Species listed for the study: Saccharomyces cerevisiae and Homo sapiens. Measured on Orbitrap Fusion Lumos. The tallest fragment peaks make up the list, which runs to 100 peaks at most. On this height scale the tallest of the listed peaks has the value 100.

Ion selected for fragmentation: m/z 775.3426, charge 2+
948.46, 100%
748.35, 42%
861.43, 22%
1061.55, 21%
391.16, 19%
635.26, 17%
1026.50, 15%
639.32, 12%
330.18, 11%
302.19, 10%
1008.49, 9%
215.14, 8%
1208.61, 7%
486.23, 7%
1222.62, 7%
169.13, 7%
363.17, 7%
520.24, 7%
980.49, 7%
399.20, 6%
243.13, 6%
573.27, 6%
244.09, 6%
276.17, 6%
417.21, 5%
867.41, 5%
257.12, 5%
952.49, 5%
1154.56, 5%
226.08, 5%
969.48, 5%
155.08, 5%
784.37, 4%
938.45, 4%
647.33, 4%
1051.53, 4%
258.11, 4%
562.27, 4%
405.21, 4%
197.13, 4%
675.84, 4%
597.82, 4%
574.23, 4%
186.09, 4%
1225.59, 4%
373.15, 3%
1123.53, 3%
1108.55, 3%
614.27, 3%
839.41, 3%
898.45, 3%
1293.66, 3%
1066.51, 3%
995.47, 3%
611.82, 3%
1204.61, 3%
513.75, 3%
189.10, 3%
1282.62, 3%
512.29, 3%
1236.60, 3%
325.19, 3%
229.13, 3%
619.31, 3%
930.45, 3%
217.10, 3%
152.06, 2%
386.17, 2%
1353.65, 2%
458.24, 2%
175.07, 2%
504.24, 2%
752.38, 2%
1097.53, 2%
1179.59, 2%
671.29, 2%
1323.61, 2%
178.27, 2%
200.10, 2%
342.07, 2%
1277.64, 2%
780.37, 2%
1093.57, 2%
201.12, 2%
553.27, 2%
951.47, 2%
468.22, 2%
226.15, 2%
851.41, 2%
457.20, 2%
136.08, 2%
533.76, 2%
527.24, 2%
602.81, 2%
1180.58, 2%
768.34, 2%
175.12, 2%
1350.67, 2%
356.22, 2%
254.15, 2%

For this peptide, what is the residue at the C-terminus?
Arginine, written R.

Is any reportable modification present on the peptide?
Yes, as follows: phosphorylation on S3.

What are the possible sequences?
SSS[+79.9663]FISILDDETR (0.98)

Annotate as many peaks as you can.
175.07 = b2, 175.12 = y1, 201.12 = internal IS, 244.09 = b3-H3PO4, 276.17 = y2, 342.07 = b3, 391.16 = b4-H3PO4, 405.21 = y3, 504.24 = b5-H3PO4, 520.24 = y4, 635.26 = y5, 639.32 = y11-H3PO4++, 748.35 = y6, 861.43 = y7, 930.45 = y8-H2O, 948.46 = y8, 1061.55 = y9, 1208.61 = y10

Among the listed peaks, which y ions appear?
y1, y2, y3, y4, y5, y6, y7, y8, y9 and y10.

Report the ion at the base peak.
Identity of m/z 948.46: y8 - the last 8 residues (SILDDETR), charge 1+.

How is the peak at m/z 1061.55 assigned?
Ion: y9. m/z: 1061.55. Corresponds to the last 9 residues (ISILDDETR), charge 1+.